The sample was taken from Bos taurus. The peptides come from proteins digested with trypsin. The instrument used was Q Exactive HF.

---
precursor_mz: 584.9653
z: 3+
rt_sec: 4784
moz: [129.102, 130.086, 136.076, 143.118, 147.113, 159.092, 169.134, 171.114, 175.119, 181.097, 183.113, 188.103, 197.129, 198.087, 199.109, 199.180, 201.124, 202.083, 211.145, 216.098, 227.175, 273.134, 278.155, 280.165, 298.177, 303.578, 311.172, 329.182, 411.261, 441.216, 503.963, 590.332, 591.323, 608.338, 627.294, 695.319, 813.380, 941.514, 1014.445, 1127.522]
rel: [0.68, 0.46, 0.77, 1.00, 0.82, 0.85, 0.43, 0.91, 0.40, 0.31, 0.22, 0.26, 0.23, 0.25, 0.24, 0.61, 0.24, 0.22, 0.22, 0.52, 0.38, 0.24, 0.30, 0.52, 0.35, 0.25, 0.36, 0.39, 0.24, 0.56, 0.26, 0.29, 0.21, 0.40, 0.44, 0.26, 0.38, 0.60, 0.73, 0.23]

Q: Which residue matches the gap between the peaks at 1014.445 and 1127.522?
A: Here the gap is 113.077, a match for leucine or isoleucine (L/I) with its residue mass of 113.084.

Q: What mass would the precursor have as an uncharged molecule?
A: 1751.874 Da, obtained as 3 × (m/z − 1.00728).

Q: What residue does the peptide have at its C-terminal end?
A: The residue is lysine (K).

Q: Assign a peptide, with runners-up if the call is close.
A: NTLPTVISNWWYMK (99%)

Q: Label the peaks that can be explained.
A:
129.102 y1-H2O
130.086 y1-NH3
136.076 immonium Y
147.113 y1
159.092 immonium W
171.114 internal PT-CO
181.097 internal PT-H2O
183.113 internal TV-H2O
188.103 a2
198.087 b2-H2O
199.109 internal PT
201.124 internal TV
202.083 internal SN
211.145 internal LP
216.098 b2
278.155 y2
280.165 internal PTV-H2O
298.177 internal PTV
311.172 b3-H2O
329.182 b3
411.261 internal LPTV
441.216 y3
608.338 b6-H2O
627.294 y4
813.380 y5
1014.445 y7
1127.522 y8

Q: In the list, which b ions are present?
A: b2 and b3.

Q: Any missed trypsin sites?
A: Zero missed sites.

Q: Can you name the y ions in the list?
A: y1, y2, y3, y4, y5, y7 and y8.